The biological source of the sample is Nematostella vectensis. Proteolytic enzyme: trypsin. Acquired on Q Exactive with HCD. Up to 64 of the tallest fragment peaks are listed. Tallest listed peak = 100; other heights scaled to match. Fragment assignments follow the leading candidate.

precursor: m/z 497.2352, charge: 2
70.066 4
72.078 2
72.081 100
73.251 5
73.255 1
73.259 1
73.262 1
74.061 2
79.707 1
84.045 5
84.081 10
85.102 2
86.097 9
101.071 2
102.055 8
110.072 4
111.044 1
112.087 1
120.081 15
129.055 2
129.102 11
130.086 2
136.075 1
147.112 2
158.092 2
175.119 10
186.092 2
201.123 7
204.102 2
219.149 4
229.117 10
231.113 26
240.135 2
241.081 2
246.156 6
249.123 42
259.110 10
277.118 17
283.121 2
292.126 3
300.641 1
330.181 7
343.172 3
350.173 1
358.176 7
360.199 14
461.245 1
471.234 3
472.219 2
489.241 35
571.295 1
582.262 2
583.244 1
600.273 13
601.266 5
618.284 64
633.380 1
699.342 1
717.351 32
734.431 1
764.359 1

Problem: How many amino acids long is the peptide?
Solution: Number of residues: 8.

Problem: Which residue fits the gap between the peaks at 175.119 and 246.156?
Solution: The peaks are 71.037 apart, matching alanine (A) with residue mass 71.037.

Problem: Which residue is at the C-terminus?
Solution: Arginine (R).

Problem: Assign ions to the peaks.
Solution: 175.119 (y(1) +R), 246.156 (y(2) +A), 360.199 (y(3) +N), 489.241 (y(4) +E), 618.284 (y(5) +E), 717.351 (y(6) +V), 277.118 (b(2) +EF), 158.092 (y(1)-NH3), 343.172 (y(3)-NH3), 471.234 (y(4)-H2O), 472.219 (y(4)-NH3), 600.273 (y(5)-H2O), 300.641 (y(5)-H2O++), 699.342 (y(6)-H2O), 350.173 (y(6)-H2O++), 259.110 (b(2)-H2O), 358.176 (b(3)-H2O), 102.055 (a(1)), 249.123 (a(2)), 201.123 (internal-VE-CO), 229.117 (internal-VE), 72.081 (Imm-V), 84.045 (Imm-E-H2O), 112.087 (Imm-R-NH3), 120.081 (Imm-F)

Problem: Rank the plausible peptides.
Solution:
  EFVEENAR: confident

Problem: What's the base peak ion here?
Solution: The peak at m/z 72.081 is assigned to Imm-V, which represents the immonium ion of valine.

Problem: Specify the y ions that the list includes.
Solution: y1, y2, y3, y4, y5 and y6.

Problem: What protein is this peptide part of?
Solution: phosphoenolpyruvate carboxykinase (GTP) (NEMVEDRAFT_v1g166171, A7S417), residues 25 to 32.

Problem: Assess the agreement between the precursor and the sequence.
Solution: Computed m/z 497.2354, giving -0.5 ppm error.